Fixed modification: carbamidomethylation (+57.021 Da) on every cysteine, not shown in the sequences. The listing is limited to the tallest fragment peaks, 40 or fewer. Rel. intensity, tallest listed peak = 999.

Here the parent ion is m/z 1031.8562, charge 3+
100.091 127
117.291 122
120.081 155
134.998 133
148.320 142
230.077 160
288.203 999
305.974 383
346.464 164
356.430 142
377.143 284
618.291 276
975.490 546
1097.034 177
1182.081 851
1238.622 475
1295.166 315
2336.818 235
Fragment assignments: 120.08 (Imm-F) | 230.08 (b2) | 288.20 (y2) | 377.14 (b3) | 618.29 (b5) | 975.49 (y17^2) | 1097.03 (y19^2) | 1182.08 (y21^2) | 1238.62 (y22^2) | 1295.17 (y23^2)
Potential peptides: {"NDFQLIGIQDGYLSLLQDSGEVREDLR": "90%"}
Monoisotopic mass: 3092.5415 Da; From protein: Eukaryotic translation initiation factor 5A-1 (EIF5A, P63241); Neutral mass: 3092.547 Da

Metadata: Sample organism: Homo sapiens. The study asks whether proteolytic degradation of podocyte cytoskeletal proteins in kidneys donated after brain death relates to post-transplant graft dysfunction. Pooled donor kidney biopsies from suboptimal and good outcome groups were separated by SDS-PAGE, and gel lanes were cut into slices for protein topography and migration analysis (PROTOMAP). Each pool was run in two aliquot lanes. Cleaved with trypsin. The peptides were measured on Q Exactive HF.